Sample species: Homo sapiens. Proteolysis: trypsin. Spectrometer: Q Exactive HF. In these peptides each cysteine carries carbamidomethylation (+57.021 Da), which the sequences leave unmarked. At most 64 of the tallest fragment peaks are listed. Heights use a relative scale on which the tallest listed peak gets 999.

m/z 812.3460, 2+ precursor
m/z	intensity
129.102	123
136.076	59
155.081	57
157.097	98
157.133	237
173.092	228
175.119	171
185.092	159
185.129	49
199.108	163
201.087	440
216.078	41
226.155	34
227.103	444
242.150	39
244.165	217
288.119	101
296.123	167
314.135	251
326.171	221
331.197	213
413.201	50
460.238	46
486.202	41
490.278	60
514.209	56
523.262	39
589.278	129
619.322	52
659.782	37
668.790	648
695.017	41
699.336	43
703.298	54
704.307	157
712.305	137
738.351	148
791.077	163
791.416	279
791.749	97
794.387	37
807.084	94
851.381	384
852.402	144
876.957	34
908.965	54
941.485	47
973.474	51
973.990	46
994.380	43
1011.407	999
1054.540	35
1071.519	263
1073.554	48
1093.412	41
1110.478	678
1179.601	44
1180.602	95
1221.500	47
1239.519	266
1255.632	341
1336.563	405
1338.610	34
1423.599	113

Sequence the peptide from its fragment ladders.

Since the precursor at m/z 812.3460 has charge 2+, its neutral mass is 1622.677 Da.

y ions in order from the C-terminus, measured from water plus a proton (19.018):
y2 244.165: +225.147 = a gap that fits K + P (order open)
y3 331.197: +87.032 = S
y4 460.238: +129.041 = E
y5 589.278: +129.040 = E
y6 704.307: +115.029 = possibly D
y7 851.381: +147.074 = F
y8 1011.407: +160.026 = C(+57.02)
y9 1110.478: +99.071 = V
y10 1239.519: +129.041 = E
y11 1336.563: +97.044 = P
y12 1423.599: +87.036 = S
MH+ exceeds the last y ion by 200.09, corresponding to a gap that fits A + E (order open)

In the b series, reading runs from the N-terminus and begins at a proton (1.007):
b2 201.087: +200.080 = a gap that fits A + E (order open)
b3 288.119: +87.032 = S
b5 514.209: +226.090 = a gap that fits E + P (order open)

The steps fix [200.080]SPEVCF[115.029]EES[225.147], where a mass stands for residues that they leave open.

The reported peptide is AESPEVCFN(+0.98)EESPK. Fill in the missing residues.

The gap of 200.080 is AE, calculated 200.080.
The gap of 115.029 is N(+0.98), calculated 115.027.
The gap of 225.147 is PK, calculated 225.148.
Whole peptide: calculated 1622.677 Da, measured 1622.677.

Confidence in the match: 99%
Ion assignments:
244.17  y(2) +PK
331.20  y(3) +S
460.24  y(4) +E
589.28  y(5) +E
704.31  y(6) +N(+0.98)
851.38  y(7) +F
1011.41  y(8) +C
1110.48  y(9) +V
1239.52  y(10) +E
1336.56  y(11) +P
668.79  y(11) 2+
1423.60  y(12) +S
712.31  y(12) 2+
201.09  b(2) +AE
288.12  b(3) +S
514.21  b(5) +PE
129.10  y(1)-H2O
226.16  y(2)-H2O
994.38  y(8)-NH3
1221.50  y(10)-H2O
659.78  y(11)-H2O 2+
703.30  y(12)-H2O 2+
173.09  a(2)
157.10  int. SP-CO
185.09  int. SP
199.11  int. PE-CO
227.10  int. PE
296.12  int. ESP-H2O
314.14  int. ESP
326.17  int. PEV
413.20  int. SPEV
486.20  int. PEVC